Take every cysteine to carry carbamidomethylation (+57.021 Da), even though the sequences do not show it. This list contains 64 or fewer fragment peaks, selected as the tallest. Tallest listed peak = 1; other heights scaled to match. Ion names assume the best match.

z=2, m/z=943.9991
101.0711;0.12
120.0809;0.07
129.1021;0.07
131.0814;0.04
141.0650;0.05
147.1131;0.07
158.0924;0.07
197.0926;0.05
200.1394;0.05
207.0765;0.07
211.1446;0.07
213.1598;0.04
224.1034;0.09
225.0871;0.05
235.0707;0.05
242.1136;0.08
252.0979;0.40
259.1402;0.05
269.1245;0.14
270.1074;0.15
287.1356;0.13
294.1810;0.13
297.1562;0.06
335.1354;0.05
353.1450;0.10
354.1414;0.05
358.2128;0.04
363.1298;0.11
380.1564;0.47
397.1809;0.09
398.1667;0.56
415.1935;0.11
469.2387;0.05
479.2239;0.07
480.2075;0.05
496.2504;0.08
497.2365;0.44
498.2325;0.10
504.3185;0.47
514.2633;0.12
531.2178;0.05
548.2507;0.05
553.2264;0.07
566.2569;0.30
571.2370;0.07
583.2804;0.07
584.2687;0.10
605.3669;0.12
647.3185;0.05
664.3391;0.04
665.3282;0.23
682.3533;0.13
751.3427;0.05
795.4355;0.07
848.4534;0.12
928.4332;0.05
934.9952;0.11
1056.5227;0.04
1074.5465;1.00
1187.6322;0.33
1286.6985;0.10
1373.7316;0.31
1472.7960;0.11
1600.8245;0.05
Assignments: none
Candidates: unidentified
Observed mass: 1885.984 Da

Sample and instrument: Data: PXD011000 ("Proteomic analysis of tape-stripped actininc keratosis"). Source species: Homo sapiens. Recorded for this sample: material: skin stratum corneum (tape strip); clinical group: actinic keratosis lesion. Digested with trypsin. Instrument = Q Exactive; fragmentation = HCD.